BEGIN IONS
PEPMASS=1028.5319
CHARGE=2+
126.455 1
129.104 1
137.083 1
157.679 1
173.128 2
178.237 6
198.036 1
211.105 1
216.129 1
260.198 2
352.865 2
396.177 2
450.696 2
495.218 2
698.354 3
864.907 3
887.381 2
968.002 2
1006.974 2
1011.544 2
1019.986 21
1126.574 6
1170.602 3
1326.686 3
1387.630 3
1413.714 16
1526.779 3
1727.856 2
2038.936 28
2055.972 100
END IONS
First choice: TVQNSISSIDLSLHGEDIK (high, 90%)
Modifications: none
Formula: C87H146N24O33
Precursor error: +0.4 ppm
Cleavages seen: 8 of 18
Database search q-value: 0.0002
Species: Trichoplusia ni
Order taken from the database: T1-Q3, N4-S5, S8-I9, L11-L13, H14-D17, I18-K19
Ions assigned:
1413.714 → y13
1126.574 → y10
698.354 → y6
1326.686 → y12
1526.779 → y14
173.128 → a2
1727.856 → y16
1011.544 → y9
260.198 → y2
129.104 → y1-H2O

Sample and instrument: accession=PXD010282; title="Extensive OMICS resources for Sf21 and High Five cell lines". The study's record names Spodoptera frugiperda and Trichoplusia ni. Sample conditions: strain: High Five; material: cells; extract: tryptic peptides, high pH reversed-phase prefractionated; method: MaxQuant Andromeda peak list, HCD FTMS. The proteins underwent trypsin digestion. Processing: isotope clusters collapsed and converted to charge 1; other peaks left as measured.